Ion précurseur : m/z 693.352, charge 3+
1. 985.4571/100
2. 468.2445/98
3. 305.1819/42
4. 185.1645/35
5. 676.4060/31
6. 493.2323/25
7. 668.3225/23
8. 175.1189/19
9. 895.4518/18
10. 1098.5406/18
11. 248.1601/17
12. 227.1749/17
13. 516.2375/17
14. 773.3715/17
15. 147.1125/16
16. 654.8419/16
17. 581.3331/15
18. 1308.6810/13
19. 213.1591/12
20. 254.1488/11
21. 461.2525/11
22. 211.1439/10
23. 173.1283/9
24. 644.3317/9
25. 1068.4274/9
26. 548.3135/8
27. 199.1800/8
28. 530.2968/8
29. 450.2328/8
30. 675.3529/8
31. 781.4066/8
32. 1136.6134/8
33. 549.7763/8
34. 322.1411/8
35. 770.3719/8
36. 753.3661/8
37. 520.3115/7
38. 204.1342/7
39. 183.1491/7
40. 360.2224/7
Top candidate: VLQGEENPLLPDEKPEDR, probability 90%
Modifications: none | Formula: C89H144N24O33 | Theoretical neutral mass: 2077.0328 Da | Explained intensity: 47% | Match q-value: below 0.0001 | Organism: Rattus norvegicus | Measured neutral mass: 2077.034 Da | Order taken from the database: V1-L2, Q3-N7, P8-L9, P11-D12, P15-D17
Peaks accounted for: 175.1189 y(1), 183.1491 internal PL-CO, 185.1645 a(2), 199.1800 internal LL-CO, 211.1439 internal PL, 213.1591 b(2), 227.1749 internal LL, 493.2323 y(8)^2, 516.2375 y(4), 549.7763 y(9)^2, 644.3317 y(5), 654.8419 y(11)^2, 770.3719 b(7), 773.3715 y(6), 985.4571 y(8), 1098.5406 y(9), 1308.6810 y(11)

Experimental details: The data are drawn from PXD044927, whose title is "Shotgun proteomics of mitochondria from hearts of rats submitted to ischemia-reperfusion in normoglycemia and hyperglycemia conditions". The specimen is from Rattus norvegicus. Sample details: material: cardiac mitochondria; treatment: ex vivo ischemia-reperfusion; medium: hyperglycemic Krebs-Henseleit buffer. Proteins were subjected to digestion with trypsin. For these measurements the instrument was Q Exactive HF.